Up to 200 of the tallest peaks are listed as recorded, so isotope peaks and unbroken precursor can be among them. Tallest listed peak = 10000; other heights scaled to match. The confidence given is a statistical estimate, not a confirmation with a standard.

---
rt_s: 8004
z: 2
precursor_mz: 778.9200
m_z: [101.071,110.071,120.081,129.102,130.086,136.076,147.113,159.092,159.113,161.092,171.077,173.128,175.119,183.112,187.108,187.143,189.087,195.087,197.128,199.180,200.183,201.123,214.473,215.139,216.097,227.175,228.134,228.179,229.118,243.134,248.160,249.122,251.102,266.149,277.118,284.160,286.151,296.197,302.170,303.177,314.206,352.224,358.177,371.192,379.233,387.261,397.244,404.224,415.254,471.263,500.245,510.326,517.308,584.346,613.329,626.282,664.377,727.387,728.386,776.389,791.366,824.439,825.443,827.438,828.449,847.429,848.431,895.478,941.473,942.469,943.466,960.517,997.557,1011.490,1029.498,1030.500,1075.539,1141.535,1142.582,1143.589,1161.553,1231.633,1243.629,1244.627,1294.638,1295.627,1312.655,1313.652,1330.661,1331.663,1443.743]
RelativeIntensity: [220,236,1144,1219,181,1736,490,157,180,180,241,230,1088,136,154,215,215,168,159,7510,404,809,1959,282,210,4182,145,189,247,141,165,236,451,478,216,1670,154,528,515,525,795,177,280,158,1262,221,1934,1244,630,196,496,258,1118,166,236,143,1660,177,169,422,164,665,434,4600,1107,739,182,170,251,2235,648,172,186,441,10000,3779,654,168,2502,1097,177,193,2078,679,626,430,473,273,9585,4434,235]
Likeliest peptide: IISTISDYFLTQR
Certainty: confident
Runners-up: n/a
Molecular formula: C71H113N17O22
Calculated monoisotopic mass: 1555.8246 Da
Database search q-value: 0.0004
Order taken from the database: none
Ion assignments: 101.071 [Q immonium], 120.081 [F immonium], 136.076 [Y immonium], 161.092 [internal-ST-CO], 171.077 [internal-ST-H2O], 173.128 [internal-IS-CO], 175.119 [y1], 183.112 [internal-IS-H2O], 187.143 [internal-TI-CO], 189.087 [internal-ST], 197.128 [internal-TI-H2O], 199.180 [a2], 200.183 [a2 iso1], 201.123 [internal-IS], 215.139 [internal-TI], 227.175 [b2], 228.179 [b2 iso1], 284.160 [internal-IST-H2O], 286.151 [y2-NH3], 296.197 [b3-H2O], 302.170 [internal-IST], 303.177 [y2], 314.206 [b3], 387.261 [a4], 397.244 [b4-H2O], 404.224 [y3], 415.254 [b4], 510.326 [b5-H2O], 517.308 [y4], 664.377 [y5], 827.438 [y6], 828.449 [y6 iso1], 942.469 [y7], 943.466 [y7 iso1], 1011.490 [y8-H2O], 1029.498 [y8], 1030.500 [y8 iso1], 1142.582 [y9], 1143.589 [y9 iso1], 1243.629 [y10], 1244.627 [y10 iso1], 1312.655 [y11-H2O], 1313.652 [y11-H2O iso1], 1330.661 [y11], 1331.663 [y11 iso1], 1443.743 [y12]

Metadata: Recorded for this sample: organism: microbial mat metagenome (Epsilon- and Gammaproteobacteria); material: filamentous microbial biofilm; setting: shallow-water marine gas vent, about 3 m depth; extract: total protein, Laemmli buffer and urea, in-gel trypsin digest; method: label-free nanoLC-MS/MS, C18, Q Exactive HF, data-dependent acquisition. Protein digestion was performed with trypsin.